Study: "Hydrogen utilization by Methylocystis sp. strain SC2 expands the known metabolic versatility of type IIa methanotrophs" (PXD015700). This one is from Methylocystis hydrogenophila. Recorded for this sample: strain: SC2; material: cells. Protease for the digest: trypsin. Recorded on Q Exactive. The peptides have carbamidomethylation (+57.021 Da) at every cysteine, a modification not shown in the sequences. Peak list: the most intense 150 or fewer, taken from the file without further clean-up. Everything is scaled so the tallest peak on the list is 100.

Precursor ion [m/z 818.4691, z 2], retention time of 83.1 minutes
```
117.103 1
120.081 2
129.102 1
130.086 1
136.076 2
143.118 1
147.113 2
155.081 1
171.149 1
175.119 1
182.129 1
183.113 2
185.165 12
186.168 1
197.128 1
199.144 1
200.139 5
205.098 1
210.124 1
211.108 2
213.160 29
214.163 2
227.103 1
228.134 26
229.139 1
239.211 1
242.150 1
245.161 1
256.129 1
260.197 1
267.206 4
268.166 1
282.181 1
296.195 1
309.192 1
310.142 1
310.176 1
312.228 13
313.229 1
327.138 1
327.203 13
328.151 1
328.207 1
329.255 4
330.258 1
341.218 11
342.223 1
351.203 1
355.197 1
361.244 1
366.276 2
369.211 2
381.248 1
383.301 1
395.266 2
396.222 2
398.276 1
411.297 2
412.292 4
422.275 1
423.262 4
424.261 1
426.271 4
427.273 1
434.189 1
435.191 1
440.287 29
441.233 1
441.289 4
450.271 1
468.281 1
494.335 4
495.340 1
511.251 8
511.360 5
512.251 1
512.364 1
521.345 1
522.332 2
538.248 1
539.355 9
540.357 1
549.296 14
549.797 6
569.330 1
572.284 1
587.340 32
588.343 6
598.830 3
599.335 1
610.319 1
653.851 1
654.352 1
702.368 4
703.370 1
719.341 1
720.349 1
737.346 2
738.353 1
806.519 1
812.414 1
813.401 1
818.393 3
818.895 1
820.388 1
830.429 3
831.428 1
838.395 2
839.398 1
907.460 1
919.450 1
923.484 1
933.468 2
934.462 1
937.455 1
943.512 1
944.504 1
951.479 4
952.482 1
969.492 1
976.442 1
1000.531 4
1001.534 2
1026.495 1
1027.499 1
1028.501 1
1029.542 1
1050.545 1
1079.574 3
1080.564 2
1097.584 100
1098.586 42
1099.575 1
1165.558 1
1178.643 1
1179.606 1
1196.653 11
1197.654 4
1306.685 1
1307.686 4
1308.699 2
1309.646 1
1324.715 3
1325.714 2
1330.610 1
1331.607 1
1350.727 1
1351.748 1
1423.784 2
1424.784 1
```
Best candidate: VLVQVPGLQDPETLK [99%]
Modified residues: none; Chemical formula: C74H126N18O23; Calculated mass: 1634.9243 Da; Matched intensity: 85%; Backbone bonds with an ion: 12 of 14; Protein: Protein translocase subunit SecD (secD, A0ABX6EH91); Protein positions: 195-209; Precursor neutral mass: 1634.924 Da
Peak assignments: y10 (1097.58), y10 13C (1098.59), y5 (587.34), b2 (213.16), b4 (440.29), internal VQ (228.13), y10^2 (549.30), b3 (312.23), internal VQV (327.20), a2 (185.17), internal LVQ (341.22), y11 (1196.65), b5 (539.36), internal PGLQD (511.25), y5 13C (588.34), y10^2 13C (549.80), internal VQ-28 (200.14), a5 (511.36), b4 13C (441.29), b4-17 (423.26), y11 13C (1197.65), a4 (412.29), y6 (702.37), y9 (1000.53), y12-17 (1307.69), y12 (1324.72), y11^2 (598.83), y10-18 (1079.57), y7 (830.43), b2 13C (214.16), y12-17 13C (1308.70), y13 (1423.78), y9 13C (1001.53), y12 13C (1325.71), b5-17 (522.33), internal PGLQ (396.22), y1 (147.11), b3 13C (313.23), internal VQ 13C (229.14), b5 13C (540.36), y8 (943.51), internal LVQ 13C (342.22), y5-18 (569.33), y11^2 13C (599.34), internal VQV 13C (328.21), internal PGLQD 13C (512.25), y13 13C (1424.78), y3 (361.24), y7-17 (813.40), y1-18 (129.10), y6 13C (703.37), y12-18^2 (653.85), a5 13C (512.36), internal PET (328.15), b4-18 (422.28), y2 (260.20), y7 13C (831.43), internal PGL (268.17), b5-18 (521.35), y12-18^2 13C (654.35), internal PETL (441.23), b4-17 13C (424.26), a2 13C (186.17), y1-17 (130.09), internal PG (155.08), y7-18 (812.41), internal VP (197.13), internal PE (227.10), internal PET-18 (310.14), b8 (806.52), y11-18 (1178.64), internal LQ (242.15)